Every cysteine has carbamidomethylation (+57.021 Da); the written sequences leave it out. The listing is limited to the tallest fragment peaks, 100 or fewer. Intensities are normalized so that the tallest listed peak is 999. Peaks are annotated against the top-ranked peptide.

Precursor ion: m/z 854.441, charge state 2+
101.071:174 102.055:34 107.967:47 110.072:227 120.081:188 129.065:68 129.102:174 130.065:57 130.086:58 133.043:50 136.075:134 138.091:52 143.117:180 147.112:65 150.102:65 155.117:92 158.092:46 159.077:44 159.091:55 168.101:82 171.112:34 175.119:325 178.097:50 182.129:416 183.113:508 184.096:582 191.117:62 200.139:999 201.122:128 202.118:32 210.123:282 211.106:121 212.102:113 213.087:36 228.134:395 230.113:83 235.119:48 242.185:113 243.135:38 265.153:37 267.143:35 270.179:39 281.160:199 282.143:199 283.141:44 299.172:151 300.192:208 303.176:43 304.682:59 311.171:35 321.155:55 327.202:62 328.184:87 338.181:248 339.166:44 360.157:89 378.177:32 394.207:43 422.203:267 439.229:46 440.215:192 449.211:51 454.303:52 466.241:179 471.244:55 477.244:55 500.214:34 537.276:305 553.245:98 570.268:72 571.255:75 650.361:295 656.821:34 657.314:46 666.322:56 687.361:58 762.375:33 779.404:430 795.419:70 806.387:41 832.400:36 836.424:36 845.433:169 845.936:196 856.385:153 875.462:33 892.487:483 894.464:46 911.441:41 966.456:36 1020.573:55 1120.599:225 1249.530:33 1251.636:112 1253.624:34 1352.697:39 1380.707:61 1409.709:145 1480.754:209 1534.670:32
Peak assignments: {"175.119": "y(1)", "338.181": "y(2)", "466.241": "y(3)", "537.276": "y(4)", "650.361": "y(5)", "779.404": "y(6)", "892.487": "y(7)", "1120.599": "y(8)", "1251.636": "y(9)", "1352.697": "y(10)", "1409.709": "y(11)", "1480.754": "y(12)", "228.134": "b(2)", "299.172": "b(3)", "158.092": "y(1)-NH3", "321.155": "y(2)-NH3", "449.211": "y(3)-NH3", "762.375": "y(6)-NH3", "875.462": "y(7)-NH3", "210.123": "b(2)-H2O", "211.106": "b(2)-NH3", "281.160": "b(3)-H2O", "282.143": "b(3)-NH3", "339.166": "b(4)-NH3", "439.229": "b(5)-H2O", "440.215": "b(5)-NH3", "570.268": "b(6)-H2O", "571.255": "b(6)-NH3", "101.071": "a(1)", "200.139": "a(2)", "845.433": "prec-H2O++", "129.065": "internal AG", "143.117": "internal VA-CO", "159.077": "internal GT", "171.112": "internal VA", "212.102": "internal AGT-H2O", "230.113": "internal AGT", "243.135": "internal LE", "360.157": "internal MK[Succinyl]", "471.244": "internal K[Succinyl]LE", "102.055": "immonium E", "136.075": "immonium Y", "845.936": "prec-H2O++ iso1"}
Proposed peptide: QVAGTMK[Succinyl]LELAQYR
Posterior probability: 99%
Molecular formula: C74H122N20O24S
Theoretical neutral mass: 1706.8662 Da
Matched intensity: 58%
Bonds covered: 12 of 13
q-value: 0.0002
From protein: ATP synthase F(1) complex subunit alpha, mitochondrial (Atp5f1a, Q03265)
Precursor neutral mass: 1706.867 Da

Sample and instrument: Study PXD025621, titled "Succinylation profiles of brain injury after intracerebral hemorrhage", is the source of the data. organism=Mus musculus. Recorded for this sample: strain: C57BL/6; material: brain tissue; treatment: sham (saline injection); time: 3 days after surgery; extract: succinyllysine-enriched peptides. Digestion: trypsin. Run on Q Exactive HF, fragmented with HCD.